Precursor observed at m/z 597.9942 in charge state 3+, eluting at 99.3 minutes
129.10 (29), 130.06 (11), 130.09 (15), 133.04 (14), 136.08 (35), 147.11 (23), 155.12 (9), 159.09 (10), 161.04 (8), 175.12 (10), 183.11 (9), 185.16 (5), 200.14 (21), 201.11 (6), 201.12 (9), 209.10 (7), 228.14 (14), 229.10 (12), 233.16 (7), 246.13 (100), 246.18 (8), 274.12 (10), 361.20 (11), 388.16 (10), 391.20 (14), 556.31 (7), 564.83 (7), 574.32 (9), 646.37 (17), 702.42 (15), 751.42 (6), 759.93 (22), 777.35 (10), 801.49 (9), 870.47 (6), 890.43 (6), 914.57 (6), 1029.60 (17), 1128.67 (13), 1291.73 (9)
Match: C(cam)INLYVDLVKNDVVK
Confidence: high, 99%
Mods: carbamidomethylation on C1
Chemical formula: C80H134N20O24S
Error: +0.4 ppm
Intensity explained: 76%
Observed mass: 1790.961 Da
Residues the ladder does not order: C1-I2, N11-V13
Marked peaks: 129.10 (y(1)-H2O), 130.09 (y(1)-NH3), 133.04 (a(1)), 136.08 (Y immonium), 147.11 (y(1)), 200.14 (int(IN-CO)), 228.14 (int(IN)), 246.13 (a(2)), 246.18 (y(2)), 274.12 (b(2)), 388.16 (b(3)), 391.20 (int(NLY)), 556.31 (y(5)-H2O), 564.83 (y(10)++), 574.32 (y(5)), 646.37 (y(11)++), 702.42 (y(6)), 751.42 (y(13)-NH3++), 759.93 (y(13)++), 801.49 (y(7)), 914.57 (y(8)), 1029.60 (y(9)), 1128.67 (y(10)), 1291.73 (y(11))

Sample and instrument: Enzyme used for proteolysis: trypsin.